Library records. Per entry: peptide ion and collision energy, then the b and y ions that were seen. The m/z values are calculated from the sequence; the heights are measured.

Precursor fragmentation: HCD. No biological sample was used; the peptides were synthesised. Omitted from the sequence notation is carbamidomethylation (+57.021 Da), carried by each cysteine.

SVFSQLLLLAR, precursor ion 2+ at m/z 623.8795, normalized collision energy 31
175.1190 200 y1
187.1077 500 b2
246.1561 210 y2
334.1761 160 b3
359.2401 310 y3
472.3242 500 y4
585.4083 719 y5
662.3508 80 b6
698.4923 699 y6
775.4349 70 b7
826.5509 460 y7
913.5829 889 y8
1060.6514 999 y9

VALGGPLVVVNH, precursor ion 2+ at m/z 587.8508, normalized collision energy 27
156.0768 140 y1
171.1128 999 b2
270.1197 220 y2
284.1969 230 b3
341.2183 120 b4
369.1881 310 y3
389.2345 330 y7++
398.2398 120 b5
417.7452 220 y8++
446.2560 60 y9++
468.2565 579 y4
495.2926 10 b6
502.7980 739 y10++
538.3166 140 y11++
567.3250 220 y5
608.3766 50 b7
680.4090 50 y6
707.4450 60 b8
777.4617 370 y7
806.5134 20 b9
834.4832 270 y8
891.5047 769 y9
1004.5887 280 y10
1075.6259 70 y11

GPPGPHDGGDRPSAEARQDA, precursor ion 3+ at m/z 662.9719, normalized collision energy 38
155.0815 579 b2
205.0819 50 y2
252.1343 100 b3
309.1557 80 b4
345.1643 80 y6++
472.7253 40 y9++
522.2363 50 b11++
550.7758 150 y10++
560.2787 240 y5
665.3107 999 y13++
689.3213 250 y6
714.3185 100 b15++
722.8242 669 y14++
791.3536 90 y15++
839.8801 160 y16++
847.3904 60 y8
868.3907 260 y17++
916.9172 679 y18++
944.4432 230 y9
1100.5443 60 y10

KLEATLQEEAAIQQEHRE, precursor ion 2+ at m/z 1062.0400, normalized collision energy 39
242.1863 268 b2
304.1616 239 y2
371.2289 209 b3
441.2205 999 y3
442.2660 149 b4
543.3137 134 b5
570.2631 224 y4
656.3978 119 b6
698.3217 283 y5
826.3802 477 y6
939.4643 239 y7
1010.5014 328 y8
1081.5385 626 y9
1210.5811 373 y10
1339.6237 268 y11
1467.6823 119 y12

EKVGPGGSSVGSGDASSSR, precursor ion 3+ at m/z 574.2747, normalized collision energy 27
175.1190 20 y1
254.1297 20 y5++
258.1448 30 b2
262.1510 30 y2
311.6432 20 y6++
340.1539 30 y7++
349.1830 140 y3
357.2133 60 b3
383.6699 110 y8++
400.2009 50 b9++
412.1807 130 y9++
414.2347 30 b4
436.2150 470 y4
449.7351 70 b10++
461.7149 70 y10++
478.2458 40 b11++
505.2309 20 y11++
507.2521 400 y5
521.7618 60 b12++
550.2725 50 b13++
607.7860 120 b14++
622.2791 330 y6
643.3046 50 b15++
654.2947 90 y15++
679.3005 579 y7
682.8055 80 y16++
712.3624 30 b8
732.3397 90 y17++
766.3326 320 y8
799.3945 190 b9
823.3541 999 y9
898.4629 150 b10
922.4225 60 y10
955.4843 80 b11
1009.4545 20 y11
1042.5164 20 b12

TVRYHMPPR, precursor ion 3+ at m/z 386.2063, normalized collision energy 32
175.1190 989 y1
185.1159 110 y3++
201.1234 70 b2
272.1717 330 y2
329.1770 220 b5++
357.2245 150 b3
369.2245 999 y3
478.7478 110 y7++
520.2878 90 b4
528.2820 80 y8++
657.3467 579 b5
788.3872 30 b6

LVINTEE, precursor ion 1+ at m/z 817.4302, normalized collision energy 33
213.1598 999 b2
277.1030 260 y2
326.2438 150 b3
378.1507 310 y3
492.1936 200 y4
670.3770 160 b6

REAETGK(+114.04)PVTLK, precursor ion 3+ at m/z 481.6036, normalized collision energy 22
147.1128 60 y1
260.1969 20 y2
279.1865 220 y5++
357.1881 20 b3
361.2445 70 y3
400.2554 110 y6++
428.7662 140 y7++
443.7225 569 b7++
460.3130 20 y4
479.2900 130 y8++
486.2307 210 b4
492.2489 20 b8++
541.7831 70 b9++
557.3657 999 y5
587.2784 160 b5
592.3069 40 b10++
644.2998 120 b6
648.8489 70 b11++
799.5036 20 y6
856.5251 40 y7
886.4377 90 b7

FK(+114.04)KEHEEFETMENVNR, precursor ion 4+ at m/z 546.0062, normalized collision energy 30
175.1190 110 y1
289.1619 350 y2
381.6818 40 y6++
388.2303 290 y3
457.2299 20 b6++
473.8895 30 b10+++
502.2732 879 y4
521.7513 130 b7++
595.2855 330 b8++
631.3158 749 y5
647.3511 30 b4
659.8068 679 b9++
710.3306 999 b10++
762.3563 140 y6
775.8508 220 b11++
784.4100 50 b5
840.3721 150 b12++
863.4040 40 y7
897.3936 60 b13++
913.4526 50 b6
1042.4952 60 b7
1189.5636 30 b8

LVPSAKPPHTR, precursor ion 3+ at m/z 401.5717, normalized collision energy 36
175.1190 80 y1
207.1164 20 y3++
213.1598 50 b2
255.6428 50 y4++
276.1666 40 y2
304.1692 220 y5++
368.2166 40 y6++
413.2256 70 y3
447.2512 50 y8++
495.7776 20 y9++
510.2783 250 y4
607.3311 999 y5
735.4260 70 y6
806.4631 50 y7
893.4952 70 y8

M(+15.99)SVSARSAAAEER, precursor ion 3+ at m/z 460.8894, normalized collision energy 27
175.1190 50 y1
235.0747 90 b2
252.6243 20 y4++
288.1428 30 y5++
304.1616 140 y2
334.1431 50 b3
433.2041 60 y3
439.2134 10 b9++
445.2279 50 y8++
480.7465 120 y9++
504.2412 100 y4
524.2625 999 y10++
573.7968 539 y11++
575.2784 80 y5
617.3127 470 y12++
646.3155 10 y6
733.3475 20 y7

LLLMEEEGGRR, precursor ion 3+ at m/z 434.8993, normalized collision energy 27
175.1190 10 y1
227.1754 100 b2
287.6564 10 y5++
352.1777 20 y6++
416.6990 60 y7++
482.2193 240 y8++
538.7613 999 y9++
595.3033 220 y10++

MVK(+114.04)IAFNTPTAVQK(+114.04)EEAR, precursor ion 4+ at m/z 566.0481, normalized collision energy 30
175.1190 60 y1
188.1030 30 y3++
231.1162 120 b2
246.1561 140 y2
329.1913 20 b5++
373.6932 40 y5++
375.1987 140 y3
414.8861 90 y10+++
437.7225 50 y6++
459.7469 10 b7++
473.2541 100 b3
487.2567 80 y7++
504.2412 240 y4
510.2708 40 b8++
522.7753 50 y8++
573.2991 80 y9++
586.3381 50 b4
621.8255 999 y10++
657.3752 100 b5
672.3493 170 y11++
677.6921 10 y16+++
710.7149 10 y17+++
729.3708 30 y12++
746.3792 230 y5
804.4437 80 b6
838.4235 20 y14++
874.4377 270 y6
918.4866 50 b7
973.5061 130 y7
1019.5342 30 b8
1044.5432 140 y8
1145.5909 80 y9
1242.6437 60 y10

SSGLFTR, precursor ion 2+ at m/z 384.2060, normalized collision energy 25
175.0713 220 b2
175.1190 50 y1
232.0928 80 b3
268.6632 20 y4++
276.1666 80 y2
340.6899 30 y6++
345.1768 20 b4
423.2350 490 y3
536.3191 160 y4
593.3406 999 y5
680.3726 170 y6